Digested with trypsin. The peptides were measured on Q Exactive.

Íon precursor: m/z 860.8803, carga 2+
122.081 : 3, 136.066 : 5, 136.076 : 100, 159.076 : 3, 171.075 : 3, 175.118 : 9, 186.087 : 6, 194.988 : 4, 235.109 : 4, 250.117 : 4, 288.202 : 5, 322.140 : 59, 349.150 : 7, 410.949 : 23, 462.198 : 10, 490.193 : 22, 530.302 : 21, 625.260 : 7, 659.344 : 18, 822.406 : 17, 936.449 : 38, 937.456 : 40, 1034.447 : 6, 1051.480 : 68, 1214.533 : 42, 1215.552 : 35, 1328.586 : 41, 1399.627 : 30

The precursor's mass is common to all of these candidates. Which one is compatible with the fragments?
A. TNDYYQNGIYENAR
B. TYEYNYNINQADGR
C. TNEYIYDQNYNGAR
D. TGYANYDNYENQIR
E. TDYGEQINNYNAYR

D

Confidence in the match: 99%
Fragment matches: 136.076: Y immonium, 159.076: b2, 175.118: y1, 186.087: int. AN, 235.109: int. YA, 288.202: y2, 322.140: b3, 349.150: int. YAN, 490.193: b5-17, 530.302: y4, 659.344: y5, 822.406: y6, 936.449: y7, 937.456: y7 M+1, 1034.447: y8-17, 1051.480: y8, 1214.533: y9, 1328.586: y10, 1399.627: y11